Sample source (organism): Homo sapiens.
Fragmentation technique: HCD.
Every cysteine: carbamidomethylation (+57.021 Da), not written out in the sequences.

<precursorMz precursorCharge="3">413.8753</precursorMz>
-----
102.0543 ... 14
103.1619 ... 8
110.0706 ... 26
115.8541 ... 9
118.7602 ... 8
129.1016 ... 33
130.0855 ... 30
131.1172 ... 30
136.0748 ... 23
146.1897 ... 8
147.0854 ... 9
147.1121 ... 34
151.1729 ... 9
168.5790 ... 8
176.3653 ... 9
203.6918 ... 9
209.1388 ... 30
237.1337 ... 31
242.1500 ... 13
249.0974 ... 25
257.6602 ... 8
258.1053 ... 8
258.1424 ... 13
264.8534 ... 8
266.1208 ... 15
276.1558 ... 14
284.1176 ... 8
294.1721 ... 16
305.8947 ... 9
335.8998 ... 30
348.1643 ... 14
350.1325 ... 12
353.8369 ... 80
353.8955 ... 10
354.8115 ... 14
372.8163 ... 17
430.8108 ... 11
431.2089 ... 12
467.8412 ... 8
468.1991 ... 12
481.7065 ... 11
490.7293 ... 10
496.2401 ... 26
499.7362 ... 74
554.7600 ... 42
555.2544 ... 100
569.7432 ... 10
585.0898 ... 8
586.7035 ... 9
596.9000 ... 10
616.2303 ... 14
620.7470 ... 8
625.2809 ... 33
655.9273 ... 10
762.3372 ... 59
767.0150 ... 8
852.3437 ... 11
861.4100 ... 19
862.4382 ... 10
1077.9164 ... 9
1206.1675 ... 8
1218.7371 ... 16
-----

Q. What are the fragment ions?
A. 147.11 (y1); 276.16 (y2); 496.24 (y4); 625.28 (y5); 762.34 (y6); 861.41 (y7); 431.21 (y7(2+)); 499.74 (y8(2+)); 242.15 (b2); 129.10 (y1-H2O); 130.09 (y1-NH3); 258.14 (y2-H2O); 490.73 (y8-H2O(2+)); 554.76 (y9-H2O(2+)); 555.25 (y9-NH3(2+)); 209.14 (internal HV-CO); 237.13 (internal HV); 350.13 (internal EGY); 102.05 (Imm-E); 110.07 (Imm-H); 136.07 (Imm-Y)

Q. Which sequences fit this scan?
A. LQHVHEGYEK
How sure: 0.99